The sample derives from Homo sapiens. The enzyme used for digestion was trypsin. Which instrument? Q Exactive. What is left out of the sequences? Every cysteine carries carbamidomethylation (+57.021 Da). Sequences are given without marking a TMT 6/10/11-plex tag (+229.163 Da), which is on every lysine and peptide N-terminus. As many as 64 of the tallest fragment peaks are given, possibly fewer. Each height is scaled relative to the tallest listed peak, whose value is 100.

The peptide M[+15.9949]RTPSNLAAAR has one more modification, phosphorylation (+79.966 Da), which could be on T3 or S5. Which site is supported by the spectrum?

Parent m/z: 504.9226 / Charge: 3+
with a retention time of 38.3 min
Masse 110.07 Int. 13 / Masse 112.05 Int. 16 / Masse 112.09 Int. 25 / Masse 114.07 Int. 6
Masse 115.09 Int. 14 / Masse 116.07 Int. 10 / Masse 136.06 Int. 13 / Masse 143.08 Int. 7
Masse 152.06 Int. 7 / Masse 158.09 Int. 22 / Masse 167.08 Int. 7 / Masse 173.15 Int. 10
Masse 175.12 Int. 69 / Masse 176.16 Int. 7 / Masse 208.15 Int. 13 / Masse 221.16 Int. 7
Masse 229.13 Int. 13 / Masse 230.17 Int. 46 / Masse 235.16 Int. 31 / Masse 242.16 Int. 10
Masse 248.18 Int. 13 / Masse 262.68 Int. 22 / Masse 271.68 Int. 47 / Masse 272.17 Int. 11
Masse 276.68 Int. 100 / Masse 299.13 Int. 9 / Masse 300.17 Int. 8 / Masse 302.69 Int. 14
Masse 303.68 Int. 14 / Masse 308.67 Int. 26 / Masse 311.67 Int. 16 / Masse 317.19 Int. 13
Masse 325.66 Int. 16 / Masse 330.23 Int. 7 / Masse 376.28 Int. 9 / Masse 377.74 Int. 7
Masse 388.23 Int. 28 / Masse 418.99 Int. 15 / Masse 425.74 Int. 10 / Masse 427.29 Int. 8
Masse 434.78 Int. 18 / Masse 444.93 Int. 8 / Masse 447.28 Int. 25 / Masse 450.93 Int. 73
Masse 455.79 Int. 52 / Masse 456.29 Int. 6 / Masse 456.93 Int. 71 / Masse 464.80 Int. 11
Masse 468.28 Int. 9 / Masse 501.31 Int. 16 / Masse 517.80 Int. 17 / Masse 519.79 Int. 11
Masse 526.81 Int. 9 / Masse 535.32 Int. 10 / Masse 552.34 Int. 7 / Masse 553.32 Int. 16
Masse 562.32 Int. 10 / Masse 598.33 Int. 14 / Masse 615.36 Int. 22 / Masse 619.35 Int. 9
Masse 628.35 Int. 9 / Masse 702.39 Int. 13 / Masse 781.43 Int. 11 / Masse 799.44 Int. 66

Modified at T3: M[+15.9949]RT[+79.9663]PSNLAAAR. Judged by y7 at 702.39 and y8 at 799.44, the fit is to T3 and not to S5.

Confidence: 99%
Peak assignments:
175.12 → y1
317.19 → y3
388.23 → y4
501.31 → y5
615.36 → y6
702.39 → y7
799.44 → y8
158.09 → y1-NH3
229.13 → y2-NH3
300.17 → y3-NH3
598.33 → y6-NH3
781.43 → y8-H2O
519.79 → y10-H3PO4++
308.67 → b3-H3PO4++
299.13 → int(PSN)
112.09 → Imm-R-NH3
230.17 → cleaved tag